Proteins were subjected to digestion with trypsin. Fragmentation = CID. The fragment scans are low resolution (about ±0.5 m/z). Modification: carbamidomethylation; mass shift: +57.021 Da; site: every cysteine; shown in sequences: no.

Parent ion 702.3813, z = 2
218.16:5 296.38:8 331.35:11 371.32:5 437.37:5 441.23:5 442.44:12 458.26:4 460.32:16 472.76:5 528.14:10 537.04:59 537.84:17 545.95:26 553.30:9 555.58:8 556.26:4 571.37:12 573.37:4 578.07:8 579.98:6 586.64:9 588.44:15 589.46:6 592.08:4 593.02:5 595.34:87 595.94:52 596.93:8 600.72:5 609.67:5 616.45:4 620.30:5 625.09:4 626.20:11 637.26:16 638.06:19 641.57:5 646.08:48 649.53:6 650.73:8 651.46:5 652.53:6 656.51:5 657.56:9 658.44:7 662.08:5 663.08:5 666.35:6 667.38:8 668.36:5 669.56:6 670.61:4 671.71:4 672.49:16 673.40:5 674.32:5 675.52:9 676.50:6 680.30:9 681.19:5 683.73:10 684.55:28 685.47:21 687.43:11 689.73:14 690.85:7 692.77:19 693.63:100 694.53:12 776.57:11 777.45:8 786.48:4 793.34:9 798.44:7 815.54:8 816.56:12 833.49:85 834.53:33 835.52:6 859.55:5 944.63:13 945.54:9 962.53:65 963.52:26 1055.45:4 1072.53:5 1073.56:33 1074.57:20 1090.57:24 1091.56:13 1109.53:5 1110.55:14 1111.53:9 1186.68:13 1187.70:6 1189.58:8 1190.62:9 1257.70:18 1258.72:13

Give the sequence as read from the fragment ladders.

The precursor ion (m/z 702.3813, charge 2+) has a neutral mass of 1402.748 Da.

For the y series, read from the C-terminus and start from water plus a proton (19.018):
y2 218.16: +199.14 = perhaps A + K/Q (order unknown)
y3 331.35: +113.19 = L/I
y4 460.32: +128.97 = E
y5 588.44: +128.12 = K/Q
y7 776.57: +188.13 = perhaps G + M, or S + T (order unknown)
y8 833.49: +56.92 = G
y9 962.53: +129.04 = E
y10 1090.57: +128.04 = K/Q
y11 1189.58: +99.01 = V
What is left from the last y ion to MH+: 214.18 = perhaps D + V, or L/I + T (order unknown)

The b-ion series, read from the N-terminus, with a start of 1.007 (one proton):
b ion 442.44: +441.43 = a gap, left open
b ion 571.37: +128.93 = E
b ion 1073.56: +502.19 = a gap, left open
b ion 1186.68: +113.12 = L/I
b ion 1257.70: +71.02 = A
Remainder from the last b ion to MH+ minus water: 128.04 = K/Q

Sequence with mass gaps: [gap 214.18]V(K/Q)EG[gap 188.13](K/Q)ELA(K/Q). Leu and Ile weigh the same, so both are written L.

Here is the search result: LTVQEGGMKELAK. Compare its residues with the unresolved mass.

214.18: LT, 214.132 by calculation
188.13: GM, 188.062 by calculation
The whole peptide comes to 1402.749 Da, against 1402.748 measured.

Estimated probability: 0.99
Peak identities:
mz,ion
218.16,y(2)
296.38,b(3)-H2O
331.35,y(3)
442.44,b(4)
460.32,y(4)
537.04,y(10)-H2O²⁺ or b(10)²⁺
545.95,y(10)²⁺
553.30,b(5)-H2O
571.37,b(5)
588.44,y(5)
589.46,y(5) 13C
595.34,y(11)²⁺
646.08,y(12)²⁺
667.38,b(7)-H2O
693.63,parent-H2O²⁺
776.57,y(7)
798.44,b(8)-H2O
815.54,y(8)-H2O
816.56,b(8) or y(8)-NH3
833.49,y(8)
834.53,y(8) 13C
962.53,y(9)
963.52,y(9) 13C
1072.53,y(10)-H2O
1073.56,b(10)
1074.57,b(10) 13C
1090.57,y(10)
1091.56,y(10) 13C
1186.68,b(11)
1187.70,b(11) 13C
1189.58,y(11)
1257.70,b(12)
1258.72,b(12) 13C